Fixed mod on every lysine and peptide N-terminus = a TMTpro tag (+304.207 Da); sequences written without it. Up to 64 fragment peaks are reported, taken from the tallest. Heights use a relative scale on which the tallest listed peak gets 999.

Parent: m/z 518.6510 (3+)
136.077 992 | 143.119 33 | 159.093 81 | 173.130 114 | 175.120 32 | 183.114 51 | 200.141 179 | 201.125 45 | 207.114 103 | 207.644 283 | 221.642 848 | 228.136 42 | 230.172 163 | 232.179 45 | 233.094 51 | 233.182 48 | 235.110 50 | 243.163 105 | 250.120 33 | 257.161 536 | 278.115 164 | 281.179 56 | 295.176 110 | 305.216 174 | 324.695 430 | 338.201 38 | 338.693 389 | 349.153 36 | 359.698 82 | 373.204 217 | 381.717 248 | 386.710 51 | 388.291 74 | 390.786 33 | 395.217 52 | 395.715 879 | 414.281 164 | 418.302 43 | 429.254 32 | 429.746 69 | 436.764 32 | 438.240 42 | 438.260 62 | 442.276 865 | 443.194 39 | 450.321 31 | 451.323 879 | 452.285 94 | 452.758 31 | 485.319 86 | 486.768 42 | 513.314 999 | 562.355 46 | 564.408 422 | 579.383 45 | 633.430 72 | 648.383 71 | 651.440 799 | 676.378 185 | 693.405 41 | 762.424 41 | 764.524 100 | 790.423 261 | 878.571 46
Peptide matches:
1) HAYNISLK [very high]
Modified residues: only the fixed ones; Formula: C59[13C]14H118N14[15N]4O18; Calculated mass: 1552.9223 Da; Precursor mass error: +5.7 ppm; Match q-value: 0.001; From protein: Translation initiation factor eIF2B subunit epsilon (Eif2b5, Q8CHW4); Position in protein: 579-586; Organism: Mus musculus
Labelled peaks: 136.077 = immonium Y, 173.130 = int(IS-CO), 183.114 = int(IS-H2O), 200.141 = int(NI-CO), 201.125 = int(IS), 207.114 = int(AY-CO), 221.642 = b1^2, 228.136 = int(NI), 235.110 = int(AY), 250.120 = int(YN-CO), 257.161 = b2^2, 278.115 = int(YN), 305.216 = cleaved tag, 338.693 = b3^2, 349.153 = int(AYN), 386.710 = b4-H2O^2, 395.715 = b4^2, 414.281 = a1, 442.276 = b1, 451.323 = y1, 485.319 = a2, 486.768 = b6-H2O^2, 513.314 = b2, 564.408 = y2, 633.430 = y3-H2O, 648.383 = a3, 651.440 = y3, 676.378 = b3, 762.424 = a4, 764.524 = y4, 790.423 = b4, 878.571 = y5

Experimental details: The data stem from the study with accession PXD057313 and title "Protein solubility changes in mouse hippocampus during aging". Sample: Mus musculus. The sample: run type: fraction series; material: hippocampus; fraction: 12. The protease used was trypsin. Mass spectrometer Orbitrap Exploris 480, fragmentation HCD.